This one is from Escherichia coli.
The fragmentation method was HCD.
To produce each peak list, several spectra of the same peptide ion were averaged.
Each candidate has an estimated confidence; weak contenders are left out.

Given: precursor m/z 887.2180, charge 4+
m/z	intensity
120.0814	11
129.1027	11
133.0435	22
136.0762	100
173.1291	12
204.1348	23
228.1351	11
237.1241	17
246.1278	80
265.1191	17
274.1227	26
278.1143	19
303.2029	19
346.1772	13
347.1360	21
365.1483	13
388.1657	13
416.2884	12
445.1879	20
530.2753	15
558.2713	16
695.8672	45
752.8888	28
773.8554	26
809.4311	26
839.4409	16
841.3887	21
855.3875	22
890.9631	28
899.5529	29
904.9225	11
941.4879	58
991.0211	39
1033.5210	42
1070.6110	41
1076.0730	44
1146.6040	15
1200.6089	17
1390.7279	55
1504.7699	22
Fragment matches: 120.0814 Imm-F; 129.1027 y1-H2O+; 133.0435 Imm-C(cam); 136.0762 Imm-Y; 204.1348 y2+; 228.1351 int. LN; 237.1241 int. TY-CO; 265.1191 int. TY; 278.1143 int. YN; 303.2029 y3+; 347.1360 int. YNS-H2O; 365.1483 int. YNS; 416.2884 y4+; 695.8672 y13++; 752.8888 y14++; 809.4311 y15++; 839.4409 y8+; 890.9631 y16++; 941.4879 y17++; 991.0211 y18++; 1033.5210 y10+; 1076.0730 y20++; 1146.6040 y11+; 1390.7279 y13+; 1504.7699 y14+
Top candidate: VC(+57.02)EG(+210.20)YVYNSIGIVTYLNPFIGHHNGDIVGK
Probability correct: 0.90
PTMs: carbamidomethylation on C2 and myristoylation on G4 | Chemical formula: C166H253N39O45S | Backbone bonds with an ion: 13 of 29 | Organism: Escherichia coli | Stretches of unproven order: V1-I10, G11-I12, P18-F19, G21-H22, H23-D26, G29-K30